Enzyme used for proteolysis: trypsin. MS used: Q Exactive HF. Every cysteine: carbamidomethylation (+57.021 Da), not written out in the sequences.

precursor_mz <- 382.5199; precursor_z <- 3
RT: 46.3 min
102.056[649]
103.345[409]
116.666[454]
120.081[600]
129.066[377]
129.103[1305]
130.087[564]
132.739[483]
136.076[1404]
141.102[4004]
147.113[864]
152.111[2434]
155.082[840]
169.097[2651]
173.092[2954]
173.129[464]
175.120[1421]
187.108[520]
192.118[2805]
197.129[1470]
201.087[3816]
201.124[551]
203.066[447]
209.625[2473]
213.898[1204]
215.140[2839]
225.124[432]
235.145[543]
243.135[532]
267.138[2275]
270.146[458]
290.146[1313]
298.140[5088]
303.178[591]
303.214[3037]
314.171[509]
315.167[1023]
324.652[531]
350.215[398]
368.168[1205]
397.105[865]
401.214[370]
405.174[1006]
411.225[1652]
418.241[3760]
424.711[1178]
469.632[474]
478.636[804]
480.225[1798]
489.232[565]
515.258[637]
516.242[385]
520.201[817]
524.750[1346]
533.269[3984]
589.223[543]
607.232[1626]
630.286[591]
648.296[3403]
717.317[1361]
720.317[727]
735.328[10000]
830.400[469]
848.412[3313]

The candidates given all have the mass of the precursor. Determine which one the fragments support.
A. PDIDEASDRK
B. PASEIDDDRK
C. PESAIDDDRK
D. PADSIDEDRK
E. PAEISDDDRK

E
Matched b and y ion counts: 6 for A, 12 for B, 10 for C, 8 for D and 18 for E.

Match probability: 0.99
Annotation: 735.328 is y6; 298.140 is b3; 141.102 is a2; 533.269 is y4; 201.087 is AE internal; 418.241 is y3; 648.296 is y5; 848.412 is y7; 303.214 is y2; 173.092 is AE-CO internal; 215.140 is EI-CO internal; 169.097 is b2; 209.625 is y3(2+); 152.111 is y2(2+); 267.138 is y4(2+); 480.225 is y8-H2O(2+); 411.225 is b4; 717.317 is y6-H2O; 524.750 is y9(2+); 129.103 is y1-H2O; 368.168 is y6(2+); 424.711 is y7(2+); 147.113 is y1; 102.056 is imm. E; 515.258 is y4-H2O; 630.286 is y5-H2O; 489.232 is y8(2+); 130.087 is y1-NH3; 201.124 is IS internal; 243.135 is EI internal; 324.652 is y5(2+); 314.171 is AEI internal; 830.400 is y7-H2O; 173.129 is IS-CO internal; 270.146 is a3; 203.066 is SD internal; 225.124 is EI-H2O internal; 516.242 is y4-NH3; 401.214 is y3-NH3